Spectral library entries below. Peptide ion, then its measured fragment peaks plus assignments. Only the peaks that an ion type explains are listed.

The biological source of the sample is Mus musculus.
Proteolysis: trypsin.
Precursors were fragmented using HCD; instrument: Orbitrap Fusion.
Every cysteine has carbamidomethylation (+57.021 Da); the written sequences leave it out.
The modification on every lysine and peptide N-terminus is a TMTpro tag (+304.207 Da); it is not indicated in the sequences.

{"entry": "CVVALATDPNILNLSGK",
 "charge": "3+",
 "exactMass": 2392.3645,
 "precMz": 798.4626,
 "mz": [184.109, 200.140, 201.124, 212.104, 228.135, 305.216, 325.188, 327.131, 438.273, 451.322, 465.248, 508.344, 536.321, 552.316, 564.316, 595.376, 663.385, 665.399, 708.461, 734.422, 805.480, 819.512, 822.503, 847.506, 918.545, 935.588, 1019.589, 1116.604, 1134.619, 1259.772, 1345.710],
 "relInt": [100, 53, 51, 718, 142, 109, 288, 55, 55, 368, 169, 476, 88, 60, 296, 937, 482, 113, 286, 998, 70, 52, 370, 489, 442, 335, 177, 93, 999, 110, 92],
 "annotation": ["internal-PN-CO", "internal-NI-CO", "internal-LS", "internal-PN", "internal-NI", "tag ion", "internal-PNI", "internal-DPN", "internal-PNIL", "y1", "b1", "y2", "a2", "internal-PNILN", "b2", "y3", "b3", "internal-PNILNL", "y4", "b4", "y5-NH3", "a5", "y5", "b5", "b6", "y6", "b7", "b8-H2O", "b8", "y9", "b10"]}
Chance of being right: 0.99

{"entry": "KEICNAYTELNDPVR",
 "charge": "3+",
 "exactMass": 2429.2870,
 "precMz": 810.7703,
 "mz": [136.076, 169.134, 175.119, 197.129, 305.215, 353.230, 354.215, 369.264, 371.241, 433.785, 490.329, 570.343, 600.310, 627.363, 662.883, 713.394, 744.417, 786.430, 794.932, 795.439, 805.099, 842.438, 850.943, 859.459, 866.562, 915.997, 943.485, 973.024, 979.647, 1030.535, 1106.550, 1177.588, 1291.632, 1451.653, 1693.797, 1694.786],
 "relInt": [33, 48, 232, 47, 79, 32, 96, 42, 999, 131, 64, 74, 29, 136, 171, 65, 71, 29, 33, 38, 36, 51, 29, 71, 31, 26, 105, 33, 27, 102, 121, 73, 37, 68, 26, 37],
 "annotation": ["immonium Y", "internal-PV-CO", "y1", "internal-PV", "tag ion", "y3-H2O", "y3-NH3", "b1 2+", "y3", "b2 2+", "b3 2+", "b4 2+", "y5", "b5 2+", "b6 2+", "y6", "b7 2+", "b8-NH3 2+", "b8 2+", "b8 2+ M+1", "precursor-NH3 3+", "y7", "b9-NH3 2+", "b9 2+", "b2", "b10 2+", "y8", "b11 2+", "b3", "b12 2+", "y9", "y10", "y11", "y12", "y14", "y14 M+1"]}
Chance of being right: 0.99